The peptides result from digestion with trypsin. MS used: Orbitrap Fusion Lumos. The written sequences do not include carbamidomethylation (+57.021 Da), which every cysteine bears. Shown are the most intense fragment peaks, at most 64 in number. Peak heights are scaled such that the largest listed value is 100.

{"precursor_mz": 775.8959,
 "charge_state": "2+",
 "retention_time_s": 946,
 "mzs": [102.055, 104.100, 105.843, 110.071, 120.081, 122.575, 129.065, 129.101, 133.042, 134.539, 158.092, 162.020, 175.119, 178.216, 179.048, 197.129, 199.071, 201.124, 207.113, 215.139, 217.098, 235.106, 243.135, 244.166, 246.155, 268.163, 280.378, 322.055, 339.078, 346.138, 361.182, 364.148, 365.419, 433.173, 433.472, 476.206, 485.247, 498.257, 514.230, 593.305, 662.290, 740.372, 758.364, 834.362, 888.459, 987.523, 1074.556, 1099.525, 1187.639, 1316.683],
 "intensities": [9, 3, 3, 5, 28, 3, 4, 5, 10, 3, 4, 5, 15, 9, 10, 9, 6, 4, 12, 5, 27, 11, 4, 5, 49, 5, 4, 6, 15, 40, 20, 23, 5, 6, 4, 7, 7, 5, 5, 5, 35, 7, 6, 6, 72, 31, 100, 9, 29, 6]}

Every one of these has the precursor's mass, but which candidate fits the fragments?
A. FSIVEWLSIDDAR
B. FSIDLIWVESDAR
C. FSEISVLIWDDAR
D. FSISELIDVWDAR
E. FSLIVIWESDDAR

C fits best.

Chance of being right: 0.99
Fragment ions: {"102.055": "imm E", "120.081": "imm F", "158.092": "y(1)-NH3", "175.119": "y(1)", "201.124": "IS internal", "207.113": "a(2)", "215.139": "EI-CO internal", "217.098": "b(2)-H2O", "235.106": "b(2)", "243.135": "EI internal", "246.155": "y(2)", "346.138": "b(3)-H2O", "361.182": "y(3)", "364.148": "b(3)", "476.206": "y(4)", "662.290": "y(5)", "888.459": "y(7)", "987.523": "y(8)", "1074.556": "y(9)", "1187.639": "y(10)", "1316.683": "y(11)"}